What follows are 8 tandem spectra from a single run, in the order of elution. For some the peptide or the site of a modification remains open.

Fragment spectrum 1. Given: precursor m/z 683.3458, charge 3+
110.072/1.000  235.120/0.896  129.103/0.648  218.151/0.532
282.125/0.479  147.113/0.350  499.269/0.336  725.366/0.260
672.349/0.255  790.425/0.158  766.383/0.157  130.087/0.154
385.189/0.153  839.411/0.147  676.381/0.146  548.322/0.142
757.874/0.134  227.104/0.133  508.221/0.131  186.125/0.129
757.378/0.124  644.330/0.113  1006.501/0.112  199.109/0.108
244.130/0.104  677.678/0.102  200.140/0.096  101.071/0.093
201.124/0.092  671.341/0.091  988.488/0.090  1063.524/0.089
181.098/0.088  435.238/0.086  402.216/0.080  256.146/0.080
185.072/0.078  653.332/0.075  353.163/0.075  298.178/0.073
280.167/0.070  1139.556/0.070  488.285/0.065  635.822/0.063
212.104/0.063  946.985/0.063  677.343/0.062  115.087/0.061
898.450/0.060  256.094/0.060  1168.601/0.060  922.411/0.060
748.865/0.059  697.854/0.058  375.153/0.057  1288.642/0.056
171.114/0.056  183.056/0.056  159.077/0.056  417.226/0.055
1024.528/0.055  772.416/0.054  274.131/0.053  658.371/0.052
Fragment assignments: 147.113 is y1 +K, 218.151 is y2 +A, 235.120 is b2 +HP, 435.238 is b4 +TV, 548.322 is b5 +L, 676.381 is b6 +Q, 790.425 is b7 +N, 1006.501 is b9 +TD, 1063.524 is b10 +G, 653.332 is b12^2 +KN, 766.383 is b14^2 +PE, 129.103 is y1-H2O, 130.087 is y1-NH3, 200.140 is y2-H2O, 201.124 is y2-NH3, 402.216 is y3-H2O, 499.269 is y4-H2O, 725.366 is y6-H2O, 839.411 is y7-H2O, 1024.528 is y9-H2O, 1139.556 is y10-H2O, 898.450 is y16-H2O^2, 946.985 is y17-H2O^2, 417.226 is b4-H2O, 658.371 is b6-H2O, 772.416 is b7-H2O, 988.488 is b9-H2O, 1288.642 is b12-NH3, 644.330 is b12-H2O^2, 757.378 is b14-H2O^2, 757.874 is b14-NH3^2, 677.343 is precursor-H2O^3, 677.678 is precursor-NH3^3, 171.114 is internal PT-CO, 181.098 is internal PT-H2O, 186.125 is internal GK, 199.109 is internal PT, 212.104 is internal NP, 227.104 is internal PE, 280.167 is internal PTV-H2O, 298.178 is internal PTV, 101.071 is imm Q, 110.072 is imm H
Proposed sequence: HPTVLQNTDGKNPEPW[+15.9949]AK
Assignment confidence: 0.60
Alternatives: HPTVLQNTDGKNPEP[+15.9949]WAK 0.10
Positional isomers that this scan does not fully resolve.

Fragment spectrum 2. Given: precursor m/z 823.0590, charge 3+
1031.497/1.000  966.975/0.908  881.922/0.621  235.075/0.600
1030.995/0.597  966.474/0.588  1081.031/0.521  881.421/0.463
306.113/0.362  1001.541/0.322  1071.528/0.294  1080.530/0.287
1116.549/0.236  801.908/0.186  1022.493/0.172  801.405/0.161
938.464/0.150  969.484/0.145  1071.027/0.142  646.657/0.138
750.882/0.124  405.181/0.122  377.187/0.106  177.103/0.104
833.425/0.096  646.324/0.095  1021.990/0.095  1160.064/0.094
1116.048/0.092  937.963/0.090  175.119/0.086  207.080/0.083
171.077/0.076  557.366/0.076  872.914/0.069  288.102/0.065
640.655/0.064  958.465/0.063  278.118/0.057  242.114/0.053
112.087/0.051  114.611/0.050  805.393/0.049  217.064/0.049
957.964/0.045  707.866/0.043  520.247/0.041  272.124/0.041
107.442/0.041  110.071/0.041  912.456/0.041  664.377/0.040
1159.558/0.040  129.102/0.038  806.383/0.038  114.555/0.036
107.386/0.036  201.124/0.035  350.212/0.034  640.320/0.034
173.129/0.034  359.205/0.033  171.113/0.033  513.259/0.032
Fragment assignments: 175.119 is y1 +R, 359.205 is y3 +PS, 750.882 is y15^2, 801.405 is y16^2 +T, 881.421 is y17^2 +C[+57.0215], 937.963 is y18^2 +I, 966.474 is y19^2 +G, 1030.995 is y20^2 +E, 1080.530 is y21^2 +V, 1116.048 is y22^2 +A, 1159.558 is y23^2 +S, 235.075 is b2 +M[+15.9949]S, 306.113 is b3 +A, 405.181 is b4 +V, 872.914 is y17-NH3^2, 957.964 is y19-NH3^2, 1021.990 is y20-H2O^2, 1071.528 is y21-H2O^2, 171.077 is b2-CH4SO, 217.064 is b2-H2O, 242.114 is b3-CH4SO, 288.102 is b3-H2O, 207.080 is a2, 278.118 is a3, 377.187 is a4, 171.113 is internal AV, 173.129 is internal SL-CO, 201.124 is internal SL, 110.071 is imm H, 112.087 is imm R-NH3, 801.908 is y16^2+i, 881.922 is y17^2+i, 938.464 is y18^2+i, 958.465 is y19-NH3^2+i, 966.975 is y19^2+i, 1022.493 is y20-H2O^2+i, 1031.497 is y20^2+i, 1081.031 is y21^2+i, 1116.549 is y22^2+i, 1160.064 is y23^2+i
Proposed sequence: M[+15.9949]SAVEGIC[+57.0215]TSGSSAASLHTSRPSR picked at isotope +2
Assignment confidence: 0.90
Modified residues: oxidation on M1 and carbamidomethylation on C8 | Share of listed intensity explained: 83% | Bonds covered: 11 of 23

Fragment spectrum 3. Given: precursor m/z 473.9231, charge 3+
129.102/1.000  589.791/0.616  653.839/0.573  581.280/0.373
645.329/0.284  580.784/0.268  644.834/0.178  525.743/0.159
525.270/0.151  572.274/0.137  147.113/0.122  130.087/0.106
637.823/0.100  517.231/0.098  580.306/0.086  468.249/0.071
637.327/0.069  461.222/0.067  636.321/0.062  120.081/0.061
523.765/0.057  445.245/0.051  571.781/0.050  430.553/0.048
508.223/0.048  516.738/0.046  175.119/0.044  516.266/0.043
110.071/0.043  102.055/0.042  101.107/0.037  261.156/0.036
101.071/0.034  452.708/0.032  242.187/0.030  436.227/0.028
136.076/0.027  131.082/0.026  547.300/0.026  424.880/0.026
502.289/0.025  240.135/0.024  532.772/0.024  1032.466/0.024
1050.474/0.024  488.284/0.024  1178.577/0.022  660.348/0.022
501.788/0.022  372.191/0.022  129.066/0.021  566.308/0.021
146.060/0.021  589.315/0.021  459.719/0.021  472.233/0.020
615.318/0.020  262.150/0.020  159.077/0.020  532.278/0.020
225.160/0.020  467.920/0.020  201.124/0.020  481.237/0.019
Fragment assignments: none
Proposed sequence: none found

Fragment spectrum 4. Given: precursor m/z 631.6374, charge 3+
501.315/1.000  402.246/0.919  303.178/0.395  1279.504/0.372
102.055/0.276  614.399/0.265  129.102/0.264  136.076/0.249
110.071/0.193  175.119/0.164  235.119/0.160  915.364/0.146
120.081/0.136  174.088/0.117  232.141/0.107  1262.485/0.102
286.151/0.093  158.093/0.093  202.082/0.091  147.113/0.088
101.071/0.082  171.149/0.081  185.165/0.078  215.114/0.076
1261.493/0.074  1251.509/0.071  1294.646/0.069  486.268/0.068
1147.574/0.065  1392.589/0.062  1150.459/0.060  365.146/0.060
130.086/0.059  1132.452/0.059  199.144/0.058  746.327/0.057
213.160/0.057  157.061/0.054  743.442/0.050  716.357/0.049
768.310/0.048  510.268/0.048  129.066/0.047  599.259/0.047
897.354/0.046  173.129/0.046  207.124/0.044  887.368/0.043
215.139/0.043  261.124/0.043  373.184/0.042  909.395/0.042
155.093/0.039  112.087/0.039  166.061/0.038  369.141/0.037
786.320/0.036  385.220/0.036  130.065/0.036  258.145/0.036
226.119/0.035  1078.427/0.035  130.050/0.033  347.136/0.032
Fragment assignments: 175.119 is y1 +R, 232.141 is y2 +G, 303.178 is y3 +A, 402.246 is y4 +V, 501.315 is y5 +V, 614.399 is y6 +I, 743.442 is y7 +E, 1147.574 is y11, 1294.646 is y12 +F, 716.357 is y13^2 +H, 202.082 is b2 +NS, 365.146 is b3 +Y, 599.259 is b5 +PH, 746.327 is b6 +F, 909.395 is b7 +Y, 1150.459 is b10 +D[-18.0106]GS, 1279.504 is b11 +E, 1392.589 is b12 +I, 158.093 is y1-NH3, 215.114 is y2-NH3, 286.151 is y3-NH3, 385.220 is y4-NH3, 347.136 is b3-H2O, 1132.452 is b10-H2O, 1261.493 is b11-H2O, 1262.485 is b11-NH3, 174.088 is a2, 1251.509 is a11, 101.071 is internal AG-CO, 129.066 is internal AG, 171.149 is internal VV-CO, 185.165 is internal IV-CO, 199.144 is internal VV, 207.124 is internal PH-CO, 213.160 is internal IV, 235.119 is internal PH, 261.124 is internal YP, 102.055 is imm E, 110.071 is imm H, 112.087 is imm R-NH3, 120.081 is imm F, 136.076 is imm Y
Proposed sequence: NSYPHFYD[-18.0106]GSEIVVAGR
Assignment confidence: 0.60
Alternatives: NSYPHFYDGS[-18.0106]EIVVAGR 0.30
Positional isomers that this scan does not fully resolve.

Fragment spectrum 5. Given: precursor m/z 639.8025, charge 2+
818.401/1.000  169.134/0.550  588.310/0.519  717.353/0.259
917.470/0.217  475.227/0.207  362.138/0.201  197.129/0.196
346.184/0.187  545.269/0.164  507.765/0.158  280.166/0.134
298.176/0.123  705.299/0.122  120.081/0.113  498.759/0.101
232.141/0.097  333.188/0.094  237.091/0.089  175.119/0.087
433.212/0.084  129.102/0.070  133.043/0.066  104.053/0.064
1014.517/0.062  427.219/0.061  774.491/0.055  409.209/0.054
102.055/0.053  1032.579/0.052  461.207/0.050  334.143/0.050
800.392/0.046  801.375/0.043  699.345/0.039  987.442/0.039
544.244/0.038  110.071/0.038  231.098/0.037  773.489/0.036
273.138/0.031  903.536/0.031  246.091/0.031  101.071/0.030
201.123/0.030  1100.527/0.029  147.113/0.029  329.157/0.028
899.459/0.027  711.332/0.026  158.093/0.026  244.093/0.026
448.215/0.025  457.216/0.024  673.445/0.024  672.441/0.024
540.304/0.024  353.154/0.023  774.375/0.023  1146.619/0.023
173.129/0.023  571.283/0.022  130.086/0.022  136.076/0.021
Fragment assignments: 175.119 is y1 +R, 232.141 is y2 +G, 346.184 is y3 +N, 475.227 is y4 +E, 588.310 is y5 +L, 717.353 is y6 +E, 818.401 is y7 +T, 917.470 is y8 +V, 1014.517 is y9 +P, 507.765 is y9^2, 362.138 is b3 +C[+47.9847]LP, 461.207 is b4 +V, 158.093 is y1-NH3, 329.157 is y3-NH3, 457.216 is y4-H2O, 571.283 is y5-NH3, 699.345 is y6-H2O, 800.392 is y7-H2O, 801.375 is y7-NH3, 899.459 is y8-H2O, 498.759 is y9-H2O^2, 544.244 is b5-H2O, 237.091 is a2, 334.143 is a3, 433.212 is a4, 169.134 is internal PV-CO, 173.129 is internal VT-CO, 197.129 is internal PV, 201.123 is internal VT, 231.098 is internal TE, 244.093 is internal EN, 280.166 is internal PVT-H2O, 298.176 is internal PVT, 427.219 is internal PVTE, 540.304 is internal PVTEL, 102.055 is imm E
Proposed sequence: C[+47.9847]LPVTELENGR
Assignment confidence: 0.85
Modified residues: trioxidation on C1 | Share of listed intensity explained: 78% | Bonds covered: 9 of 10

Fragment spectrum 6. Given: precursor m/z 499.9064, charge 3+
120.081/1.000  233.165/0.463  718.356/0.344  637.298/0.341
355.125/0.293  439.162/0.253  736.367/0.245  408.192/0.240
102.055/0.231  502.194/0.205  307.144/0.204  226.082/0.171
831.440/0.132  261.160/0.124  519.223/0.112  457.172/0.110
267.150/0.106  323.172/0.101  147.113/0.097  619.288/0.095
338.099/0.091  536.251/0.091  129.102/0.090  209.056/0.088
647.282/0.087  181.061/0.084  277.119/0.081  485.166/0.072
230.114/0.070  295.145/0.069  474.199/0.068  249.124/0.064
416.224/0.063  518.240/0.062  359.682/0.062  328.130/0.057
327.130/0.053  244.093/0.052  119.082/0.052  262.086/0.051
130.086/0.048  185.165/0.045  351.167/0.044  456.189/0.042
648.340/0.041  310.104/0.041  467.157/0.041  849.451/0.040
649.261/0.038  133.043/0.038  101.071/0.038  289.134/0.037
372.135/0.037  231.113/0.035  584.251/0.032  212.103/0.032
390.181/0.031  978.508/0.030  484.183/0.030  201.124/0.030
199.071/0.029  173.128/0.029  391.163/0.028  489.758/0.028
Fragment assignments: none
Proposed sequence: unidentified

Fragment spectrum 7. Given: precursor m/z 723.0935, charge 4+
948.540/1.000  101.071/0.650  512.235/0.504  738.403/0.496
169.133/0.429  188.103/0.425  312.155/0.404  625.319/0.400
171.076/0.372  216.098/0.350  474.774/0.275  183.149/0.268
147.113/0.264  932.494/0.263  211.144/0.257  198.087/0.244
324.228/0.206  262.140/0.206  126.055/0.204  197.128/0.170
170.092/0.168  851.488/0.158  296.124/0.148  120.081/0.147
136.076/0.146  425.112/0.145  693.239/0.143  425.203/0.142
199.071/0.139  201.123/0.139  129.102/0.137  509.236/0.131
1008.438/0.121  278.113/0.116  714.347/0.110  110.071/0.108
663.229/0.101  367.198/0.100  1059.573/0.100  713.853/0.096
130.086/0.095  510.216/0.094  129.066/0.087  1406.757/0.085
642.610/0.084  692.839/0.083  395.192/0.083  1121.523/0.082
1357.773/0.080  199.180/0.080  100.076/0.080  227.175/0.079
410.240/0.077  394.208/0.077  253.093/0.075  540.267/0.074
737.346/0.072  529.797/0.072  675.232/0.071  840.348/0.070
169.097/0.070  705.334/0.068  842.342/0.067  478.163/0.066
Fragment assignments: 147.113 is y1 +K, 262.140 is y2 +D, 425.203 is y3 +Y, 512.235 is y4 +S, 625.319 is y5 +I, 738.403 is y6 +L, 851.488 is y7 +L, 948.540 is y8 +P, 474.774 is y8^2, 1357.773 is y12, 216.098 is b2 +QS, 693.239 is b6, 129.102 is y1-H2O, 130.086 is y1-NH3, 1059.573 is y9-NH3, 529.797 is y9-H2O^2, 198.087 is b2-H2O, 199.071 is b2-NH3, 296.124 is b3-NH3, 394.208 is b4-H2O, 395.192 is b4-NH3, 675.232 is b6-H2O, 101.071 is a1, 188.103 is a2, 169.097 is internal PA, 169.133 is internal PV-CO, 183.149 is internal PL-CO, 197.128 is internal PV, 199.180 is internal LL-CO, 201.123 is internal IS, 211.144 is internal PL, 227.175 is internal LL, 253.093 is internal HD, 324.228 is internal PLL, 410.240 is internal PALQ, 110.071 is imm H, 136.076 is imm Y
Proposed sequence: QSPVDIDTATAQHDPALQPLLISYDK with an iron(III) ion in place of three protons (+52.911 Da); the site is not settled
Assignment confidence: 0.40

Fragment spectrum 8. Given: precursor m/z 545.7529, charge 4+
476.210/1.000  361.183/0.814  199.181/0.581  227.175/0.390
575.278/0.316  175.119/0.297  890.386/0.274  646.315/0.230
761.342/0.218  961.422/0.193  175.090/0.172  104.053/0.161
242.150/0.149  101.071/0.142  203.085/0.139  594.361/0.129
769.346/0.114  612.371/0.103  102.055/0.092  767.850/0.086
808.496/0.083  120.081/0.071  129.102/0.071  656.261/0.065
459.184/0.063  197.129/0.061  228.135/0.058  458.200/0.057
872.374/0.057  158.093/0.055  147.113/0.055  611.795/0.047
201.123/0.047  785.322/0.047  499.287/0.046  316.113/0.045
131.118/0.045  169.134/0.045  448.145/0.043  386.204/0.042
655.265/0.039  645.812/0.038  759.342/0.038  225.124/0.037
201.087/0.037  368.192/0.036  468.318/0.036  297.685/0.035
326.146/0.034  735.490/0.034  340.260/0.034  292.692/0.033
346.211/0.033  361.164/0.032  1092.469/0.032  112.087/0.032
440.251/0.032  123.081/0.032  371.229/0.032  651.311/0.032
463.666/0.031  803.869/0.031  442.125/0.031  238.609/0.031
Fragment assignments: none
Proposed sequence: none found

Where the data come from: organism=Mus musculus. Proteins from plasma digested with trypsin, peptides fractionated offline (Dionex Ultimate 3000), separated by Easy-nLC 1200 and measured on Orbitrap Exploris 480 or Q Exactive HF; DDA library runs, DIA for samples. Sample conditions: material: blood plasma. The sample was digested using trypsin. The fragmentation method was HCD.